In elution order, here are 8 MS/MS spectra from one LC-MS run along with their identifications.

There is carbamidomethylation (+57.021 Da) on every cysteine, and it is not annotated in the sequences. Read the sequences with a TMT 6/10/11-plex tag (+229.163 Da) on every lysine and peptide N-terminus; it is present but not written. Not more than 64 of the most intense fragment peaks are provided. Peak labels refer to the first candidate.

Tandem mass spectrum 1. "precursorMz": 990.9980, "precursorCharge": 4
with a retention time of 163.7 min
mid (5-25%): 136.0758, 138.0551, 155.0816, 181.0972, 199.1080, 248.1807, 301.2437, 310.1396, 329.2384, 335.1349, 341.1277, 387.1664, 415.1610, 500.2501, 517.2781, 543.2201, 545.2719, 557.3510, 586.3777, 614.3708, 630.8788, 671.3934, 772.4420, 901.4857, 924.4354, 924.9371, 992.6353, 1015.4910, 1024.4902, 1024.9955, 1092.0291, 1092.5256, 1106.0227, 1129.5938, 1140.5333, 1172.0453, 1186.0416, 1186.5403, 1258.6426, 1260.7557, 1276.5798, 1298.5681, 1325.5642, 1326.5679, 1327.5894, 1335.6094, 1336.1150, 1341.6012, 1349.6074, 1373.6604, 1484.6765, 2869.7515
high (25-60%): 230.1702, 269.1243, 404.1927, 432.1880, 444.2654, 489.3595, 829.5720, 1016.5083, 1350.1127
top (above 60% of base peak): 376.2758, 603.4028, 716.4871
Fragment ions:
mz,ion
136.0758,immonium Y
155.0816,internal PG
181.0972,internal PT-H2O
199.1080,internal PT
230.1702,whole tag
269.1243,internal PGN
301.2437,a1+
329.2384,b1+
335.1349,internal GNY
376.2758,y1+
432.1880,internal PGNY
444.2654,b2+
489.3595,y2+
545.2719,internal PGNYI
557.3510,b3+
586.3777,y3-NH3+
603.4028,y3+
630.8788,y9++
671.3934,b4+
716.4871,y4+
772.4420,b5+
829.5720,y5+
901.4857,b6+
924.4354,b14++
924.9371,b14++ M+1
992.6353,y6+
1015.4910,b16-H2O++
1016.5083,b7+
1024.4902,b16++
1024.9955,b16++ M+1
1106.0227,b17++
1129.5938,b8+
1186.0416,b18++
1186.5403,b18++ M+1
1258.6426,b9+
1260.7557,y9+
1276.5798,b20-NH3++
1349.6074,b21++
1350.1127,b21++ M+1
1373.6604,b10+
Peptide call: VDINTEDLEDGTCRVTYCPTEPGNYIINIK selected as M+3
Confidence in the match: confident
Chemical formula: C165[13C]8H275N41[15N]2O58S2
Bond coverage: 21 of 29

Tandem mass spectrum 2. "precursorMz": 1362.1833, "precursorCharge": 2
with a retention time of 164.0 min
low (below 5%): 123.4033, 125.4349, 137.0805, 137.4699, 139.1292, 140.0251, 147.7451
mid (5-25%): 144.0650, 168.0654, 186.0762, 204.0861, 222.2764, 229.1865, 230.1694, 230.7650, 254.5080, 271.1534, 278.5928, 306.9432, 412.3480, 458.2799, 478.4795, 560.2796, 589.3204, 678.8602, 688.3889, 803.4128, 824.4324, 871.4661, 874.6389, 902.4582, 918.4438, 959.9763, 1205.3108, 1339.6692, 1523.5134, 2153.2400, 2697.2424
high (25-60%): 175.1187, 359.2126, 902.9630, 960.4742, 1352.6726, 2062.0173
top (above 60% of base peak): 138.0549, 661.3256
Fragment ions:
mz,ion
175.1187,y1+
230.1694,whole tag
359.2126,b1+
458.2799,b2+
560.2796,y5+
589.3204,b3+
661.3256,y6+
688.3889,b4+
803.4128,b5+
871.4661,b13-H2O++
902.4582,y15++
902.9630,y15++ M+1
918.4438,b6+
959.9763,y16++
960.4742,y16++ M+1
1352.6726,precursor-NH3++
Peptide call: EVMVDDRLVTMQIWDTAGQER selected as M+2
Confidence in the match: fairly confident
Chemical formula: C113[13C]4H190N31[15N]O38S2
Bond coverage: 9 of 20

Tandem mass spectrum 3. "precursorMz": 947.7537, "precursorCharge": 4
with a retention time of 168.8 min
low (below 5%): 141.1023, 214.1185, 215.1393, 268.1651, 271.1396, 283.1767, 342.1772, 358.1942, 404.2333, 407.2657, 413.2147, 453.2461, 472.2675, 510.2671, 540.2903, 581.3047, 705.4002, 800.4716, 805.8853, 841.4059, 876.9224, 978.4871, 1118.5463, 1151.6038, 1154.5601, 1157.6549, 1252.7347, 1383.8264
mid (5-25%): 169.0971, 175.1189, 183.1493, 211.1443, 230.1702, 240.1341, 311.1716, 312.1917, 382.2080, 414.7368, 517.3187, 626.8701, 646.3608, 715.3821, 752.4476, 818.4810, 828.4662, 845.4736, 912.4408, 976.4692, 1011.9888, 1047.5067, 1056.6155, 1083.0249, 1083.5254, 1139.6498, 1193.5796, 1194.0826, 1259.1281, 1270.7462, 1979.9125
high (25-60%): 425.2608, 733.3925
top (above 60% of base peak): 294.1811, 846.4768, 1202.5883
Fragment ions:
mz,ion
141.1023,internal PA-CO
169.0971,internal PA
175.1189,y1+
183.1493,internal IP-CO
211.1443,internal IP
214.1185,internal AAA
215.1393,internal LT
230.1702,whole tag
240.1341,internal PAA
271.1396,internal AAAG
294.1811,internal PLT-H2O
311.1716,internal PAAA
312.1917,internal PLT
382.2080,internal PAAAA
404.2333,b2+
425.2608,y3+
453.2461,internal PAAAAA
517.3187,b3+
540.2903,y4+
646.3608,b4+
705.4002,a5+
715.3821,b5-H2O+
733.3925,b5+
805.8853,y17++
818.4810,a6+
828.4662,b6-H2O+
841.4059,y18++
846.4768,b6+
876.9224,y19++
912.4408,y20++
976.4692,y22++
978.4871,y10-NH3+
1011.9888,y23++
1047.5067,y24++
1056.6155,b8+
1083.0249,y25++
1083.5254,y25++ M+1
1118.5463,y26++
1139.6498,b9-H2O+
1151.6038,y12+
1157.6549,b9+
1193.5796,y28-H2O++
1194.0826,y28-NH3++
1202.5883,y28++
1252.7347,b10-H2O+
1259.1281,y29++
1270.7462,b10+
1383.8264,b11+
Peptide call: SSLESIPLTLLPAAAAAGAAAASGGEEGVGGAGGRDHLR selected as M+1
Confidence in the match: confident
Chemical formula: C158[13C]4H269N48[15N]O55
Bond coverage: 22 of 38

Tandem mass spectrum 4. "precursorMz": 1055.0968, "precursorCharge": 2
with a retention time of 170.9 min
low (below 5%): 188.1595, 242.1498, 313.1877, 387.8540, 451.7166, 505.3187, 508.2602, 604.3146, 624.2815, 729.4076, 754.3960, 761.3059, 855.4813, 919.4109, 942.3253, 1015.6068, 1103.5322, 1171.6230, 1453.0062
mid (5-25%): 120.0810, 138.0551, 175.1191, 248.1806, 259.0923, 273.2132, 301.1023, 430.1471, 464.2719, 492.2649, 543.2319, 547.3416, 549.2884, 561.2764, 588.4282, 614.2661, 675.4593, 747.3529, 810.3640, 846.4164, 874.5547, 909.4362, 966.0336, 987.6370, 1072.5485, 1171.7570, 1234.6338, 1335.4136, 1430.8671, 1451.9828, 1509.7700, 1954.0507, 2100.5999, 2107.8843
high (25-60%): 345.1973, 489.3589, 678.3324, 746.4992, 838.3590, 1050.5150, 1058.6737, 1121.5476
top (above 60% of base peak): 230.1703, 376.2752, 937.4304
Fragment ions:
mz,ion
120.0810,immonium F
230.1703,whole tag
242.1498,internal LQ
313.1877,internal ALQ
345.1973,b1+
376.2752,y1+
464.2719,a2+
489.3589,y2+
492.2649,b2+
549.2884,b3+
588.4282,y3+
675.4593,y4+
678.3324,b4+
746.4992,y5+
810.3640,a5+
838.3590,b5+
874.5547,y6+
909.4362,a6+
919.4109,b6-H2O+
937.4304,b6+
987.6370,y7+
1050.5150,b7+
1058.6737,y8+
1103.5322,b8-H2O+
1121.5476,b8+
1171.7570,y9+
1234.6338,b9+
1430.8671,y11+
Peptide call: DFGECVIALQASVIK selected as M+1
Confidence in the match: confident
Chemical formula: C89[13C]8H160N20[15N]2O27S
Bond coverage: 14 of 14

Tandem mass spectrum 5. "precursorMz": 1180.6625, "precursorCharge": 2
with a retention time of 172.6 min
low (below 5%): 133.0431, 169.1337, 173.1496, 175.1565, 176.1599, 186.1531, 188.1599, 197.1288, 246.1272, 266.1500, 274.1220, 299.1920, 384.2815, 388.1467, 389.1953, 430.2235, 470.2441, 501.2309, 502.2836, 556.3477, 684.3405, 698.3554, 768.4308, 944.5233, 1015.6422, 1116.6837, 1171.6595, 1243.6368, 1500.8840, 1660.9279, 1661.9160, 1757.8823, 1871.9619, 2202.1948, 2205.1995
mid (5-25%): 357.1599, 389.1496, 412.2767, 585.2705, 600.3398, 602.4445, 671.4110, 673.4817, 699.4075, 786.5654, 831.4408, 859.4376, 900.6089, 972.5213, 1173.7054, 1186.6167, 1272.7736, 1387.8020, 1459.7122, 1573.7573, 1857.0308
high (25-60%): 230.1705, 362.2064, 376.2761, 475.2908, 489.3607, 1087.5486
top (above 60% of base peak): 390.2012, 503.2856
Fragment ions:
mz,ion
133.0431,immonium C(cam)
169.1337,internal PV-CO
197.1288,internal PV
230.1705,whole tag
246.1272,internal CI-CO
274.1220,internal CI
357.1599,internal PVC
362.2064,a1+
376.2761,y1+
388.1467,internal GTDN
389.1496,internal CID
390.2012,b1+
470.2441,internal LPVC
475.2908,a2+
489.3607,y2+
503.2856,b2+
585.2705,internal PVCID
600.3398,b3+
602.4445,y3+
671.4110,a4+
673.4817,y4+
684.3405,internal PVCIDV
699.4075,b4+
786.5654,y5+
831.4408,a5+
859.4376,b5+
900.6089,y6+
944.5233,a6+
972.5213,b6+
1015.6422,y7+
1087.5486,b7+
1116.6837,y8+
1173.7054,y9+
1186.6167,b8+
1243.6368,b9+
1272.7736,y10+
1387.8020,y11+
1459.7122,b11+
1500.8840,y12+
1573.7573,b12+
1660.9279,y13+
1757.8823,b14+
1857.0308,y15+
Peptide call: CLPVCIDVGTDNIALLK selected as M+1
Confidence in the match: confident
Chemical formula: C98[13C]8H181N23[15N]2O30S2
Bond coverage: 16 of 16

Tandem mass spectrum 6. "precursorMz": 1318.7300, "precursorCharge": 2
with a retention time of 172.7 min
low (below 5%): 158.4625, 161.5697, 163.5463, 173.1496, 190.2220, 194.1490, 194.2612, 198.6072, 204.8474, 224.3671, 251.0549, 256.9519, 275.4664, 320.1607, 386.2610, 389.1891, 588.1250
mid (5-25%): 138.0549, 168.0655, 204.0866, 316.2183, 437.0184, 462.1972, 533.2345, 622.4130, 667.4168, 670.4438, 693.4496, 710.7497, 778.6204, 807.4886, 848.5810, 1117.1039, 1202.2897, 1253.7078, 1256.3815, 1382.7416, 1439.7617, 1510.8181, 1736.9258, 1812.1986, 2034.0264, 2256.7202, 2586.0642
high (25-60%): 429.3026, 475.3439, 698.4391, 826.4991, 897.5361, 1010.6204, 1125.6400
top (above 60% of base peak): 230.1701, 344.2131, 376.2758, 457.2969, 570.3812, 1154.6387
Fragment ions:
mz,ion
230.1701,whole tag
316.2183,a1+
344.2131,b1+
376.2758,y1+
429.3026,a2+
457.2969,b2+
462.1972,internal PSYN
475.3439,y2+
533.2345,internal PSYNA
570.3812,b3+
622.4130,y3+
670.4438,a4+
693.4496,y4+
698.4391,b4+
807.4886,y5+
826.4991,b5+
897.5361,b6+
1010.6204,b7+
1125.6400,b8+
1154.6387,y8+
1253.7078,b10+
1382.7416,b11+
1439.7617,y11+
1510.8181,y12+
Peptide call: NIIQQAIDAGEVPSYNAFVK selected as M+1
Confidence in the match: confident
Chemical formula: C114[13C]8H193N27[15N]2O35
Bond coverage: 17 of 19

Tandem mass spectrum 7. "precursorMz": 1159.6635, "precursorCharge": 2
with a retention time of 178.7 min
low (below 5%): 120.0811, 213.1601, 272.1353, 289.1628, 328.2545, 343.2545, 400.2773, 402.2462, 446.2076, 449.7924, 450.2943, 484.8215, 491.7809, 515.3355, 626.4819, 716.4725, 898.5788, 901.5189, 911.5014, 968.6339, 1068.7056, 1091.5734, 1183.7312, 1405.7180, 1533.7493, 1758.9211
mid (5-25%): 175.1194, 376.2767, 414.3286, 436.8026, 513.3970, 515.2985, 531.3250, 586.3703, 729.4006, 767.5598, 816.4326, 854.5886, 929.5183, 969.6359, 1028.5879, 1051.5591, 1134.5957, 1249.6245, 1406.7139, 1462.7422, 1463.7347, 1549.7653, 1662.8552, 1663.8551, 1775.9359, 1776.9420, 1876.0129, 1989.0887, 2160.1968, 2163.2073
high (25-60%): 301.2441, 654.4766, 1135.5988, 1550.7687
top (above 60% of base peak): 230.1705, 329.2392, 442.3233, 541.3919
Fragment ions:
mz,ion
175.1194,y1+
213.1601,internal LV
230.1705,whole tag
272.1353,y2-NH3+
289.1628,y2+
301.2441,a1+
329.2392,b1+
402.2462,y3+
414.3286,a2+
442.3233,b2+
446.2076,internal CTAL
513.3970,a3+
515.3355,y4+
541.3919,b3+
586.3703,y5+
626.4819,a4+
654.4766,b4+
767.5598,b5+
854.5886,b6+
968.6339,b8+
969.6359,b8+ M+1
1134.5957,y10+
1135.5988,y10+ M+1
1249.6245,y11+
1405.7180,y13+
1406.7139,y13+ M+1
1462.7422,y14+
1463.7347,y14+ M+1
1549.7653,y15+
1550.7687,y15+ M+1
1662.8552,y16+
1663.8551,y16+ M+1
1758.9211,y17-NH3+
1775.9359,y17+
1776.9420,y17+ M+1
Peptide call: VLVLLSGGVDSTVCTALLNR selected as M+2
Confidence in the match: confident
Chemical formula: C98[13C]4H179N26[15N]O31S
Bond coverage: 15 of 19

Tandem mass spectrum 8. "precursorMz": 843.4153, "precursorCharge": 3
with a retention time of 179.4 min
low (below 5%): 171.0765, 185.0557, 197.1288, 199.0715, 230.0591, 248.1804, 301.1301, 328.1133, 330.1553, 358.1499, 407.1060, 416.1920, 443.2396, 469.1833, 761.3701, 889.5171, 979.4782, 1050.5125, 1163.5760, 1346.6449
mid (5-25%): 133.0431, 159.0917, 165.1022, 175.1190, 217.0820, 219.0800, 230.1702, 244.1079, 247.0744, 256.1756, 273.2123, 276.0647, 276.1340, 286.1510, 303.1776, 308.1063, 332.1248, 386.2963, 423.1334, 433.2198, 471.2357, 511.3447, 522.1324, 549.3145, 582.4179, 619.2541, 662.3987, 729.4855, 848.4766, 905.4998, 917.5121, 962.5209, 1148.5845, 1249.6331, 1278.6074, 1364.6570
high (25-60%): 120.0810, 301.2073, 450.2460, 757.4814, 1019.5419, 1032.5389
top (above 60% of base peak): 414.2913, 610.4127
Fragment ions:
mz,ion
120.0810,immonium F
133.0431,immonium C(cam)
159.0917,immonium W
175.1190,y1+
197.1288,internal PV
199.0715,internal DT-H2O
217.0820,internal DT
219.0800,internal DM-CO
230.1702,whole tag
244.1079,internal GW
247.0744,internal DM
273.2123,a1+
276.0647,internal CD
276.1340,internal FQ
286.1510,y2-NH3+
301.1301,internal GGW
301.2073,b1+
303.1776,y2+
308.1063,internal FC
358.1499,internal GGGW
386.2963,a2+
407.1060,internal CDM
414.2913,b2+
423.1334,internal FCD
433.2198,y3-NH3+
450.2460,y3+
511.3447,b3+
522.1324,internal CDMD
549.3145,y4+
582.4179,a4+
610.4127,b4+
619.2541,internal PVFCD
662.3987,y5+
729.4855,a5+
757.4814,b5+
848.4766,y6+
889.5171,a6+
905.4998,y7+
917.5121,b6+
962.5209,y8+
1019.5419,y9+
1032.5389,b7+
1148.5845,y10+
1163.5760,b8+
1249.6331,y11+
1278.6074,b9+
1346.6449,y12-H2O+
1364.6570,y12+
Peptide call: ALPVFCDMDTEGGGWLVFQR selected as M+1
Confidence in the match: confident
Chemical formula: C111[13C]4H172N27[15N]O32S2
Bond coverage: 19 of 19

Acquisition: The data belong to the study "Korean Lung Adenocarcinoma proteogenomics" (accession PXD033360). Derived from Homo sapiens. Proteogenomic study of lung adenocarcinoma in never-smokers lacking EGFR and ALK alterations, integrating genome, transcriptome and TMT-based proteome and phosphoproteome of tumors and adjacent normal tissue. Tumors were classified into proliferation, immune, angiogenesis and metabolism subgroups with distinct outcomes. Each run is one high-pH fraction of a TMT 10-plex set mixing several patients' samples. The sample: material: lung tissue; clinical group: never-smoker lung adenocarcinoma without EGFR or ALK alteration; extract: tryptic peptides, high-pH reversed-phase fraction, global proteome; fraction: 10. Proteolytic enzyme: trypsin. Measured on Q Exactive (HCD).